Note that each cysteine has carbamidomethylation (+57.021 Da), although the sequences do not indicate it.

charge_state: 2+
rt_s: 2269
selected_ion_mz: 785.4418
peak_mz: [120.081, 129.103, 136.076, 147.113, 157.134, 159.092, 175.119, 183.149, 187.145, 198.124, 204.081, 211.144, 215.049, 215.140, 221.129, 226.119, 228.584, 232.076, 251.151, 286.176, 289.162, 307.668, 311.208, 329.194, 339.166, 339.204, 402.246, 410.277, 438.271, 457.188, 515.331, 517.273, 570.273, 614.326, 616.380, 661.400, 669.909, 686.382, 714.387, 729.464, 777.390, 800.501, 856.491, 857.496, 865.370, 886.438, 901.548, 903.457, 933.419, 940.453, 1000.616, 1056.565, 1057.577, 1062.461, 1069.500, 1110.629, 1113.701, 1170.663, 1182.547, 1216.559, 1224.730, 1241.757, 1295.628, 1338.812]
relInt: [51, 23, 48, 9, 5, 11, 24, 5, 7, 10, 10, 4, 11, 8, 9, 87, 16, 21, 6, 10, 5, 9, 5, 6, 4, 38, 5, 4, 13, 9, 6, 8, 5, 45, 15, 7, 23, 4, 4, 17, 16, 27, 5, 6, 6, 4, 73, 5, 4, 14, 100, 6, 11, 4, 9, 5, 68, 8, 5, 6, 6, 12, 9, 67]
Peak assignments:
y9	1000.62
int. PQ	226.12
y8	901.55
y10	1113.70
y12	1338.81
int. PQI	339.20
y7	800.50
y1	175.12
y12^2+	669.91
b2	232.08
y6	729.46
y5	616.38
int. PQIV	438.27
y11	1241.76
a2	204.08
int. PQ-28	198.12
b4	457.19
y12-17^2+	661.40
y11-17	1224.73
y4	515.33
b5	570.27
y3	402.25
y2	289.16
Candidates: {"ACPQIVTALTLLNR": 0.99}
Formula: C68H120N20O20S; Species: Homo sapiens; Observed mass: 1568.869 Da; Order not fixed by the main ion series: A1-C2
Probably mixed in: TIAIIAEGIPEALTR (2+), giving b2 215.14, b3 286.18, y6 686.38, y8 856.49, y10 1056.57

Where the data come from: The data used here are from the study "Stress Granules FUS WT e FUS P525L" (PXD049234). In terms of species, the sample is from Homo sapiens. The study characterises the protein content of stress granules in a neural human cell model carrying wild-type FUS or the ALS-linked FUS P525L mutant. Stress granules induced by arsenite were immunoprecipitated through GFP-tagged G3BP1, with beads-only controls, in triplicate. Recorded for this sample: material: stress granule immunoprecipitate; genotype: FUS wild type; treatment: anti-GFP pull-down (GFP-G3BP1); stress: sodium arsenite 0.5 mM. Digestion: trypsin. Mass spectrometer: Orbitrap Exploris 480. Fragmentation method: HCD.